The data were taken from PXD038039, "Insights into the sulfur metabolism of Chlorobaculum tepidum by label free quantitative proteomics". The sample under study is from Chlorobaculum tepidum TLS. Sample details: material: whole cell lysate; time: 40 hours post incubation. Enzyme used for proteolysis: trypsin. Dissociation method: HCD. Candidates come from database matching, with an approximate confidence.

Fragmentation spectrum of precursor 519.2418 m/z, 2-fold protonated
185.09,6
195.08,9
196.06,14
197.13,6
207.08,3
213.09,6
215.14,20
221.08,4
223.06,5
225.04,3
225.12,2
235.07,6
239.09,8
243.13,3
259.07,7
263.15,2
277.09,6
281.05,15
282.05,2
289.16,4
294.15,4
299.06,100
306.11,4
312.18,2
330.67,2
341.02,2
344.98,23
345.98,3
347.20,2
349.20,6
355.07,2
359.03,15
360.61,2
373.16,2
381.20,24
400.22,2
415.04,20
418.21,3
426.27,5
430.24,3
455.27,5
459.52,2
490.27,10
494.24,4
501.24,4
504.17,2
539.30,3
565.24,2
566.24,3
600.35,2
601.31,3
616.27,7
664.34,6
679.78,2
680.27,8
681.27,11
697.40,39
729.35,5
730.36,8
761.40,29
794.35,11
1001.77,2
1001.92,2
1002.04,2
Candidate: EM(ox)PGLM(ox)ATR - 0.90
Precursor mass error: +0.9 ppm
Bond coverage: 4 of 8
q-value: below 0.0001
Organism: Chlorobaculum tepidum
Neutral mass: 1036.469 Da
Fragment matches:
y3: 347.20
y4: 494.24
y6: 664.34
y7: 761.40
y7++: 381.20
b2: 277.09
y4-CH4SO: 430.24
y7-CH4SO: 697.40
y7-CH4SO++: 349.20
b2-CH4SO: 213.09
b2-H2O: 259.07